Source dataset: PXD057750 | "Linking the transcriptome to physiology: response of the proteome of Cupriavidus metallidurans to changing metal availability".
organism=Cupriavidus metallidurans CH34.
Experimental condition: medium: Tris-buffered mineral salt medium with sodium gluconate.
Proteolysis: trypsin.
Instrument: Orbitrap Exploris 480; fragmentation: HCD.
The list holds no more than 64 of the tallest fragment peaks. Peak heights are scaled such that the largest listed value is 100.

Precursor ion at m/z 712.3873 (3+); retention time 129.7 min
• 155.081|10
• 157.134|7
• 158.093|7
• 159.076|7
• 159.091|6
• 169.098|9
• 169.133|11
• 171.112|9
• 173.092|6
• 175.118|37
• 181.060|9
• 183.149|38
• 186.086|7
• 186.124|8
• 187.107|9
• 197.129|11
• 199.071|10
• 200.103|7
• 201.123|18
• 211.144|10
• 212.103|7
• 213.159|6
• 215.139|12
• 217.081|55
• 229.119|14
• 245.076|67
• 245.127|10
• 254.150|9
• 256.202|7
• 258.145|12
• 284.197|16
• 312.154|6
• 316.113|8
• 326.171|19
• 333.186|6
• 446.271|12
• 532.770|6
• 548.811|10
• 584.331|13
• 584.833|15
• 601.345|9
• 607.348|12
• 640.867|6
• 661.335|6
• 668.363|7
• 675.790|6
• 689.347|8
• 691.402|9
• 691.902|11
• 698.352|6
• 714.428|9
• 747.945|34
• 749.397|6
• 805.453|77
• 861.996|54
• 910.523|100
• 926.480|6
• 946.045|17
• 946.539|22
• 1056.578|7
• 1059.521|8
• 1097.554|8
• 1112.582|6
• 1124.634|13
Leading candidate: DEAPLDLTRPAIELANQIR [near certain, 99%]
Modified residues: none
Monoisotopic mass: 2134.1382 Da
Precursor error: +0.9 ppm
From protein: Methionyl-tRNA formyltransferase (fmt, Q1LHE0)
Residues: 235-253
Precursor neutral mass: 2134.140 Da
Residues the ladder does not order: D1-E2, P10-E13, A15-I18
Peak labels: y1-NH3 (158.093); int AP (169.098); y1 (175.118); int PL-CO (183.149); int AN (186.086); int LT-H2O (197.129); int LD-CO (201.123); int PL (211.144); int LT (215.139); a2 (217.081); int LD (229.119); b2 (245.076); b3 (316.113); int PLD (326.171); y5 (601.345); y16+++ (607.348); y11++ (640.867); y12++ (691.402); y12++ isotope (691.902); y6 (714.428); y13++ (747.945); y14++ (805.453); y15++ (861.996); y16++ (910.523); y17++ (946.045); y17++ isotope (946.539); y10 (1124.634)